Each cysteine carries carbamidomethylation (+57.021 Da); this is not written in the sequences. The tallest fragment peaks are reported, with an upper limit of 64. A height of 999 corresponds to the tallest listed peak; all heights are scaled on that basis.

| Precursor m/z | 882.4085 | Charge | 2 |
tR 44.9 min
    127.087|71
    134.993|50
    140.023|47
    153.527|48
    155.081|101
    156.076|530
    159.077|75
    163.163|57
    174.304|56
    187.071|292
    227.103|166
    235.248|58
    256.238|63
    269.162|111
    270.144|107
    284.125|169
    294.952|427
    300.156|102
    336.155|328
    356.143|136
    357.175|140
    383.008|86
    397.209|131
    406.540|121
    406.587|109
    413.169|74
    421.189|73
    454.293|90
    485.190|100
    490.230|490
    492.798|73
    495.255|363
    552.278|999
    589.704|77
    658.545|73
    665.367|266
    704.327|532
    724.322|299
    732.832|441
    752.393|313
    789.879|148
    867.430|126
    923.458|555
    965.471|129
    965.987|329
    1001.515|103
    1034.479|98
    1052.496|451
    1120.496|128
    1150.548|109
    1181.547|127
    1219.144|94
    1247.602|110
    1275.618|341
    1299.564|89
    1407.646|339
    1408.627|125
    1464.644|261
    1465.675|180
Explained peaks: y1 +H 156.076; y2 +L 269.162; y4 +PE 495.255; y5 +G 552.278; y6 +L 665.367; y7 +S 752.393; y9 +GN 923.458; y10 +E 1052.496; y11 +E 1181.547; y13 +PE 1407.646; y13 2+ 704.327; y14 +G 1464.644; y14 2+ 732.832; b2 +DA 187.071; b3 +L 300.156; b4 +G 357.175; y10-H2O 1034.479; y14-NH3 2+ 724.322; a2 159.077; GP-CO internal 127.087; GP internal 155.081; PE internal 227.103; GPE internal 284.125; PEE internal 356.143; LGPE internal 397.209; GPEE internal 413.169; PEEE internal 485.190
Hits:
* DALGPEEEGNSLGPELH	almost certain, 99%
Formula: C74H114N20O30; Calculated monoisotopic mass: 1762.8010 Da; Precursor error: +0.8 ppm; Explained intensity: 62%; Backbone bonds with an ion: 12 of 16; Source protein: ATP-binding cassette sub-family C member 11 (ABCC11, Q96J66); Protein positions: 512-528; Protein's organism: Homo sapiens; Precursor neutral mass: 1762.802 Da; Order not fixed by the main ion series: D1-A2, P5-E6, G9-N10, P14-E15

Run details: Organism: Homo sapiens. Fragmentation was done with HCD.